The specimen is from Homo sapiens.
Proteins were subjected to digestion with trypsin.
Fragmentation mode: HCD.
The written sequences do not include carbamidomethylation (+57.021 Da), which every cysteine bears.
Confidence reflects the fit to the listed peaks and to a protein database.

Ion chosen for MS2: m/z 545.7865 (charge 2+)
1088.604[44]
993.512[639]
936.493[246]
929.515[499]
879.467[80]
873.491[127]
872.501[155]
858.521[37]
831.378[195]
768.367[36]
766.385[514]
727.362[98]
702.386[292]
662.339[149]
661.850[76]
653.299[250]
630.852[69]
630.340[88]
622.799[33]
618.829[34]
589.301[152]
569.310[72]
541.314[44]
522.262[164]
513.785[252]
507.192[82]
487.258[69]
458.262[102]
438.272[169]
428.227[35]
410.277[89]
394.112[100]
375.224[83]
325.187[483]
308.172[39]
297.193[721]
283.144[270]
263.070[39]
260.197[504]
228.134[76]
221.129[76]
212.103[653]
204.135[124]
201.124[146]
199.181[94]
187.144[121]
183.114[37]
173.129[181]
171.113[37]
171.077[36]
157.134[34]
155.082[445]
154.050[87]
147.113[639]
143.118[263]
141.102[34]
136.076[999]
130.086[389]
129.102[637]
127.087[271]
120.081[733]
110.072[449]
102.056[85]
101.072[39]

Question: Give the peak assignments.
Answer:
- 127.087: a2+
- 129.102: y1-H2O+
- 130.086: y1-NH3+
- 143.118: internal GI-CO
- 147.113: y1+
- 155.082: b2+
- 171.113: internal GI
- 212.103: b3+
- 228.134: internal GGI
- 260.197: y2+
- 263.070: internal M(ox)D
- 297.193: a4+
- 325.187: b4+
- 375.224: y3+
- 394.112: internal MM(ox)D
- 410.277: a5+
- 438.272: b5+
- 458.262: y4-CH4SO+
- 507.192: internal LMM(ox)D
- 513.785: prec-CH4SO++
- 522.262: y4+
- 541.314: a6+
- 569.310: b6+
- 589.301: y5-CH4SO+
- 653.299: y5+
- 702.386: y6-CH4SO+
- 766.385: y6+
- 831.378: b8+
- 879.467: y7+
- 929.515: y9-CH4SO+
- 936.493: y8+
- 993.512: y9+

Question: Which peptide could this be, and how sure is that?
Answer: PGGILMM(ox)DLK - almost certain

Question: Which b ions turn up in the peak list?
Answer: b2, b3, b4, b5, b6 and b8.